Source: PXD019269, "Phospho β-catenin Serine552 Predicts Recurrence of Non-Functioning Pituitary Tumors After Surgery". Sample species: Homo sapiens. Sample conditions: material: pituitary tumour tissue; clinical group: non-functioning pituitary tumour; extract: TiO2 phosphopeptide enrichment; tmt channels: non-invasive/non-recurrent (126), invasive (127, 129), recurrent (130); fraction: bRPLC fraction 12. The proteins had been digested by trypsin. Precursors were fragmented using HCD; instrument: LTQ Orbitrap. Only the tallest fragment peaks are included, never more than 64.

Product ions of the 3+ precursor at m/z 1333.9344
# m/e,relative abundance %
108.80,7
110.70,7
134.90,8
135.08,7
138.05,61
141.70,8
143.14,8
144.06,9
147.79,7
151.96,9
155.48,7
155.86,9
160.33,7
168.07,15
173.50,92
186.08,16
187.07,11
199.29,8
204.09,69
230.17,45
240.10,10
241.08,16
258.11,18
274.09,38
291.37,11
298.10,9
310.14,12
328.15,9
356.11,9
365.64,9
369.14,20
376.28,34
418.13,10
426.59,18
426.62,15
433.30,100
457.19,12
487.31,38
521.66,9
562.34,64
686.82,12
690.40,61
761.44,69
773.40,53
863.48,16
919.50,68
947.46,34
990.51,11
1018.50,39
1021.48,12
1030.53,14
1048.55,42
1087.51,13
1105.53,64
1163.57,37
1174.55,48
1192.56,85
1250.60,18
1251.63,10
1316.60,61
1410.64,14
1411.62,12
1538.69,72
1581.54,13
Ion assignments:
ion	m/z
y(2)	433.30
b(11)	1192.56
y(13)	1538.69
y(5)	761.44
y(7)	919.50
b(10)	1105.53
y(3)	562.34
y(4)	690.40
b(6)	773.40
b(11)-H2O	1174.55
intact tag	230.17
y(8)	1048.55
b(9)	1018.50
b(2)	487.31
y(9)	1163.57
b(8)	947.46
y(1)	376.28
y(10)	1250.60
internal EQ	258.11
y(8)-H2O	1030.53
y(11)	1410.64
b(10)-H2O	1087.51
internal PTE-H2O	310.14
b(13)-H2O^2	686.82
internal PTEE	457.19
internal EG	187.07
internal EQ-H2O	240.10
internal PTE	328.15
Candidate sequences: {"K[+229.1629]EGGGDSSASSPTEEEQEQGEIGAC[+57.0215]SDEGTAQEGK[+229.1629]": "99%"}
Molecular formula: C153[13C]8H257N43[15N]2O71S; Error: +0.0 ppm; Explained intensity: 63%; Cleavages seen: 17 of 34; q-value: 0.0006; Protein match: MARCKS-related protein (MARCKSL1, P49006); Species: Homo sapiens